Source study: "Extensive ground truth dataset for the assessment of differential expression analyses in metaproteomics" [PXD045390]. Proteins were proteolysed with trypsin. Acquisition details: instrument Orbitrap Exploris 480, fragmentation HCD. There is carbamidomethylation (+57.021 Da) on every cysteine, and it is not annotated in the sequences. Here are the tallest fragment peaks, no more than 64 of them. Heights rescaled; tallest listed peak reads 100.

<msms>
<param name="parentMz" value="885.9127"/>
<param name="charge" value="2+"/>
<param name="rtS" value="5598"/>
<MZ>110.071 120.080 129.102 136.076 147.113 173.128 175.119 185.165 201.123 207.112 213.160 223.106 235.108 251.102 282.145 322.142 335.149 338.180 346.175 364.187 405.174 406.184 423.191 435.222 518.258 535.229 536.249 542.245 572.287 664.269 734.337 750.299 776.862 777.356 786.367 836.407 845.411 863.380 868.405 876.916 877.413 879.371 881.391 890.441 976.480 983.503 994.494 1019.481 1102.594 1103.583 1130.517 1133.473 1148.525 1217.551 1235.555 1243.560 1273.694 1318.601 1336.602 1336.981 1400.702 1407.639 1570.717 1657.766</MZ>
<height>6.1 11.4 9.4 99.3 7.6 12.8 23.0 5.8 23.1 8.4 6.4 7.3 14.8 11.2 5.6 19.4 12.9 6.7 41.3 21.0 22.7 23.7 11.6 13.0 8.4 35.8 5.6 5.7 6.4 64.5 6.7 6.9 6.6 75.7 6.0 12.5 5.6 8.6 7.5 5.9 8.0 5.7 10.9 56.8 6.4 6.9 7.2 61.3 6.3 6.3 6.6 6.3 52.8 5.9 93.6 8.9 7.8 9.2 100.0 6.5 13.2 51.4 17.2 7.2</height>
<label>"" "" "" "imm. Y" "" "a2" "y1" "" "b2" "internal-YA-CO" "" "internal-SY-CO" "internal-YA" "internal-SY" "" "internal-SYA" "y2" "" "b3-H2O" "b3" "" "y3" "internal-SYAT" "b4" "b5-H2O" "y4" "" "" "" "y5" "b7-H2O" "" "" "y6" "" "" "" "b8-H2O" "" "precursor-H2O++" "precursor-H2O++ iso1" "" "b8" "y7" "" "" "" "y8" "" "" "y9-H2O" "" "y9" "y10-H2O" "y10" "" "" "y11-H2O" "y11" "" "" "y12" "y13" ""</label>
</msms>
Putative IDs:
1) ISYATSEELLEEACR | 99%
Elemental formula: C74H119N19O29S
Explained intensity: 81%
Cleavages seen: 13 of 14
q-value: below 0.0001
Observed mass: 1769.811 Da